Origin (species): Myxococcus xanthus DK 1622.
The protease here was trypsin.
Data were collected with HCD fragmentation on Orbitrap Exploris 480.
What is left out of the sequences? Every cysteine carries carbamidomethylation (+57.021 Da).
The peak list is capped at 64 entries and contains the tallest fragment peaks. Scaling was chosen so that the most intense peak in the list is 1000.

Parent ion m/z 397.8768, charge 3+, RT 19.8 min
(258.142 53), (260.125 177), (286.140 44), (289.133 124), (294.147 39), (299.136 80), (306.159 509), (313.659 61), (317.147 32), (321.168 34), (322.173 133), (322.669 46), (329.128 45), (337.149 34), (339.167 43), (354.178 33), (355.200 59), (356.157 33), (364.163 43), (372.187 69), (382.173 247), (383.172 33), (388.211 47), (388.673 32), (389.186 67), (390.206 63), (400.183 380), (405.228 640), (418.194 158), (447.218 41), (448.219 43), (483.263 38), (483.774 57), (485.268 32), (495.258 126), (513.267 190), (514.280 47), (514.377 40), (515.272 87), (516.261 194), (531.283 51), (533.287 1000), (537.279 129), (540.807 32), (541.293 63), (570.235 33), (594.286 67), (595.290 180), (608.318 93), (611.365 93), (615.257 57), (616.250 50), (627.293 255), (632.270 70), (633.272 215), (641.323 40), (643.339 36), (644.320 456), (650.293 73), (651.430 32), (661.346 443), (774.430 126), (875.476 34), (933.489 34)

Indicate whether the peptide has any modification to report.
Modifications to report: none.

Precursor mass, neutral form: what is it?
The calculation (m/z − 1.00728) × 3 returns 1190.609 Da.

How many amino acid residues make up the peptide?
A total of 11 residues.

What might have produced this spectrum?
SATGTLQQVMR (very high, 99%)

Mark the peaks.
- y2, 306.159
- y3, 405.228
- y4, 533.287
- y5, 661.346
- y6, 774.430
- y7, 875.476
- b3, 260.125
- b4, 317.147
- b5, 418.194
- b6, 531.283
- y2-NH3, 289.133
- y4-NH3, 516.261
- y5-NH3, 644.320
- b4-H2O, 299.136
- b5-H2O, 400.183
- b6-H2O, 513.267
- b7-H2O, 641.323

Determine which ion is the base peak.
At m/z 533.287 the ion is y4, which denotes the last 4 residues (QVMR), charge 1+.

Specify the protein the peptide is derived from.
Uncharacterized protein (MXAN_2454, Q1D9J9), residues 39 to 49.